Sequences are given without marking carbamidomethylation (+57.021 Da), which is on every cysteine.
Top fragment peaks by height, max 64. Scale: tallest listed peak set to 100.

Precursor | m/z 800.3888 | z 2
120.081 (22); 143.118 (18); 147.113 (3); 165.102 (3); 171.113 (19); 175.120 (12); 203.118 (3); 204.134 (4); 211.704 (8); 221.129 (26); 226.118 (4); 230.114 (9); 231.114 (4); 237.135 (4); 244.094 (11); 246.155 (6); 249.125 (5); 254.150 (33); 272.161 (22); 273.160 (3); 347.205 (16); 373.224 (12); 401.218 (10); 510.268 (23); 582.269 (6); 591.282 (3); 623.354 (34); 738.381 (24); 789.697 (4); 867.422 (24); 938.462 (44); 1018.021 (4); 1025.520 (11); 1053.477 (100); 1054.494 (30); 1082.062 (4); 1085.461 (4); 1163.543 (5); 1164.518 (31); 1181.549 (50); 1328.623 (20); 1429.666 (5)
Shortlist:
  GLTFQDAEDIYTAR (prob. 0.99)
Formula: C70H106N18O25; Monoisotopic mass: 1598.7577 Da; Mass error: +3.4 ppm; Intensity explained: 69%; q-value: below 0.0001; Protein match: Transcriptional regulator, GntR family (BruAb1_1937, Q57AU0); Residues: 81-94
Fragment matches:
175.120,y1
246.155,y2
347.205,y3
510.268,y4
623.354,y5
738.381,y6
867.422,y7
938.462,y8
1181.549,y10
591.282,y10 2+
1328.623,y11
1429.666,y12
171.113,b2
272.161,b3
1163.543,y10-H2O
1164.518,y10-NH3
582.269,y10-H2O 2+
254.150,b3-H2O
401.218,b4-H2O
143.118,a2
221.129,int(TF-CO)
231.114,int(TF-H2O)
244.094,int(QD)
249.125,int(TF)
120.081,imm F

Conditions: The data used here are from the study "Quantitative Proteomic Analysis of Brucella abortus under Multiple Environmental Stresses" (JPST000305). Species of origin: Brucella abortus. Sample conditions: strain: 104-M; material: cells. The protease used was trypsin. Acquisition was done on Q Exactive.